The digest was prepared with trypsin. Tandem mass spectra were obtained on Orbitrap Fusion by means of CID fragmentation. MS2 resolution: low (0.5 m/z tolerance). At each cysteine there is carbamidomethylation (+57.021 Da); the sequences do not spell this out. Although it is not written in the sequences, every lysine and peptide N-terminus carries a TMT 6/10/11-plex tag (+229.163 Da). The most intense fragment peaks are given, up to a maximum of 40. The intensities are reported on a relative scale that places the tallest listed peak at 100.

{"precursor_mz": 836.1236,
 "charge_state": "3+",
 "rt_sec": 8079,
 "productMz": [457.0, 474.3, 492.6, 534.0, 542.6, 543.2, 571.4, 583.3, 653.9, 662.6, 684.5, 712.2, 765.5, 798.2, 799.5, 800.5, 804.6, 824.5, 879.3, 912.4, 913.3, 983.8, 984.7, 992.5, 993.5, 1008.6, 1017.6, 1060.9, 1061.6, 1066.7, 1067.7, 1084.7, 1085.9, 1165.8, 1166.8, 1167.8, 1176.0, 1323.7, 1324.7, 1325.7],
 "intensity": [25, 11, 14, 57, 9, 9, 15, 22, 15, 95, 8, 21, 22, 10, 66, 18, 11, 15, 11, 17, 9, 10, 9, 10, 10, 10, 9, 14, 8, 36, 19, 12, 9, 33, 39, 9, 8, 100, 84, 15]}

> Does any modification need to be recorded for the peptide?
No, none to report.

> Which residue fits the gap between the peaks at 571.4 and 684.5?
Spacing 113.1 -> leucine or isoleucine (L/I), residue mass 113.1.

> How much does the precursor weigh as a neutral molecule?
Multiplying (m/z − 1.00728) by 3 gives a neutral mass of 2505.349 Da.

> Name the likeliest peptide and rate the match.
VIELDLATVPAYLNGPHSPDR (confidence 0.99)

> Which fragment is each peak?
457.0 b6++ | 474.3 y4 | 571.4 b3 | 662.6 y12++ | 684.5 b4 | 712.2 y13++ | 798.2 y15++ | 799.5 b5 | 800.5 b5 M+1 | 879.3 y8 | 912.4 y17++ or b6 | 992.5 y9 | 1060.9 b18++ | 1066.7 b8-H2O | 1067.7 b8-H2O M+1 | 1084.7 b8 | 1165.8 b9-H2O | 1166.8 b20++ | 1323.7 y12 | 1324.7 y12 M+1

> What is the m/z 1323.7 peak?
m/z 1323.7 is identified as y12, representing the last 12 residues (PAYLNGPHSPDR), charge 1+.